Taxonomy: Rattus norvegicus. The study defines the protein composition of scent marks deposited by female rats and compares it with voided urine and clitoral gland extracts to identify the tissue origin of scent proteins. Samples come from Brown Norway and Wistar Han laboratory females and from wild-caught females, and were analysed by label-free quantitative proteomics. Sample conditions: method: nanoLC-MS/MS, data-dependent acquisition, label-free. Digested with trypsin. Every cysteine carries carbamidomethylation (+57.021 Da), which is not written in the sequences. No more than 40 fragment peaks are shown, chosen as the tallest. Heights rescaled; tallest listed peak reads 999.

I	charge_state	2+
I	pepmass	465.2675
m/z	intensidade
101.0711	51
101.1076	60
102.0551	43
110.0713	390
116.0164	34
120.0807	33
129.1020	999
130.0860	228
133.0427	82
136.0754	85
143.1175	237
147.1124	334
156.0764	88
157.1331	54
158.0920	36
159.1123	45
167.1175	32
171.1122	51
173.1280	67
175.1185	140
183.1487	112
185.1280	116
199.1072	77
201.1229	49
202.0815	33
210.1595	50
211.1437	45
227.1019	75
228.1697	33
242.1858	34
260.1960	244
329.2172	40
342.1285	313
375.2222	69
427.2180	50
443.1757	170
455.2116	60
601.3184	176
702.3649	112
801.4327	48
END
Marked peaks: y1 147.1124 | y2 260.1960 | y3 375.2222 | y5 601.3184 | y6 702.3649 | y7 801.4327 | b2 228.1697 | b3 329.2172 | y1-H2O 129.1020 | y1-NH3 130.0860 | y2-H2O 242.1858 | b2-H2O 210.1595 | b2-NH3 211.1437 | a1 101.1076 | internal PED 342.1285 | internal VTPE 427.2180 | internal TPED 443.1757 | internal PEDL 455.2116 | imm(E) 102.0551
Leading candidate: KVTPEDLK
Probability correct: 99%
Calculated mass: 928.5229 Da | Mass error: -2.7 ppm | Cleavages seen: 6 of 7 | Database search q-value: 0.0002 | Neutral mass: 928.520 Da